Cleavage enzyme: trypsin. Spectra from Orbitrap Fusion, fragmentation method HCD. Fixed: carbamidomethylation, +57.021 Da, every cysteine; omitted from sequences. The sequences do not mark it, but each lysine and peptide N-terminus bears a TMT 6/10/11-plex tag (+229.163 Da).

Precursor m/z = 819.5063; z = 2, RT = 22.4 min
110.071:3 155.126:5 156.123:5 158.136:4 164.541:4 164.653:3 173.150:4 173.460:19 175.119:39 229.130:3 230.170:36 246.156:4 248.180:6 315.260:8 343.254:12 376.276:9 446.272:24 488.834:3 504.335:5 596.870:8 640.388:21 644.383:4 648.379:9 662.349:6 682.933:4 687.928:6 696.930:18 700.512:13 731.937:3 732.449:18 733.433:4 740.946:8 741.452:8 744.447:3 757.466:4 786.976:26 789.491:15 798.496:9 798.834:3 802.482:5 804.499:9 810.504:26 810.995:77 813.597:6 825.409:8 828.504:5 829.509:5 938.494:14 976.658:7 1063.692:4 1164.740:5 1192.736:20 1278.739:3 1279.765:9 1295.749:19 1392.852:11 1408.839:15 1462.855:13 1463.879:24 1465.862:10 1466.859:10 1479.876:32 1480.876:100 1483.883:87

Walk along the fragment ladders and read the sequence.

Charge 2+ and m/z 819.5063 put the neutral mass of the precursor at 1636.998 Da.

y ladder, starting at 19.018 for water plus a proton, read from the C-terminus:
y1 175.119: +156.101 = R
y2 246.156: +71.037 = A
y4 446.272: +200.116 = a gap, perhaps L/I + S, or T + V
y6 662.349: +216.077 = a gap, perhaps D + T, or E + S
y7 825.409: +163.060 = Y
y8 938.494: +113.085 = L/I
y9 1295.749: +357.255 = K(+229.16)
Taking the last y ion from MH+ leaves 342.26 = L/I with the terminal +229.16

We read the b series from the N-terminus, starting from a proton (1.007):
b1 343.254: +342.247 = L/I with the terminal +229.16
b2 700.512: +357.258 = K(+229.16)
b3 813.597: +113.085 = L/I
b4 976.658: +163.061 = Y
b5 1063.692: +87.034 = S
b6 1192.736: +129.044 = E
b7 1279.765: +87.029 = S
b8 1392.852: +113.087 = L/I
b9 1463.879: +71.027 = A
MH+ - H2O - last b ion: 156.12 = R

The peptide IKLYSESLAR is the match, with a theoretical mass of 1636.992 Da. Telling L from I takes more than these masses.

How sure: confident
Fragment annotation:
ion	m/z
parent-NH3^2	810.995
y1	175.119
cleaved tag	230.170
parent-H2O^2	810.504
y4	446.272
b9	1463.879
b7^2	640.388
b6	1192.736
y9	1295.749
b9^2	732.449
b8^2	696.930
y8	938.494
b2	700.512
b1	343.254
b8	1392.852
b7	1279.765
y9^2	648.379
b6^2	596.870
y7	825.409
a1	315.260
b4	976.658
b8-H2O^2	687.928
b3	813.597
y6	662.349
a6	1164.740
y2	246.156
b5	1063.692
y2-NH3	229.130